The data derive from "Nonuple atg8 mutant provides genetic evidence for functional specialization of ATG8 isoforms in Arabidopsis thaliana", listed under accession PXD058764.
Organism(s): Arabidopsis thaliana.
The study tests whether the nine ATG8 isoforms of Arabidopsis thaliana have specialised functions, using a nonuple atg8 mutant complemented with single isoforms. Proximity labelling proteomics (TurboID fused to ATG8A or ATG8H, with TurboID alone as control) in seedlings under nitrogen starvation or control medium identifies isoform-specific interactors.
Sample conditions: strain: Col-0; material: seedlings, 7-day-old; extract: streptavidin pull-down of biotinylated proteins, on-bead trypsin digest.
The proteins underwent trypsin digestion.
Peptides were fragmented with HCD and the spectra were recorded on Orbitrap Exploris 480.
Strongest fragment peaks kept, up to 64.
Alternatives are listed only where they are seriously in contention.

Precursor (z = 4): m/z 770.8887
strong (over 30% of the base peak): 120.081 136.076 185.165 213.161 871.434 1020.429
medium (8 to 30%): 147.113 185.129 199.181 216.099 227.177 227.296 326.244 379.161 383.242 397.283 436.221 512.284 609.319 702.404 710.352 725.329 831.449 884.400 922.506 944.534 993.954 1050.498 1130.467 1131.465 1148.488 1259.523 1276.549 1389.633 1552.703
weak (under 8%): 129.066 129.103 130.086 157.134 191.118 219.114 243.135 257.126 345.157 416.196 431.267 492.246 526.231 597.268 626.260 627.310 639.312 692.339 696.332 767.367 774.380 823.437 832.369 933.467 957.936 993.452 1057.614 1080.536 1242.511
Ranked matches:
1) VMIHQPASSFYEAQTGEFILEAEELLK - 60%
Precursor neutral mass: 3079.526 Da
Annotation:
120.081 → imm. F
129.103 → y1-H2O
130.086 → y1-NH3
136.076 → imm. Y
147.113 → y1
609.319 → b5
702.404 → y6
831.449 → y7
933.467 → b9-H2O
944.534 → y8
1057.614 → y9
1080.536 → b10-H2O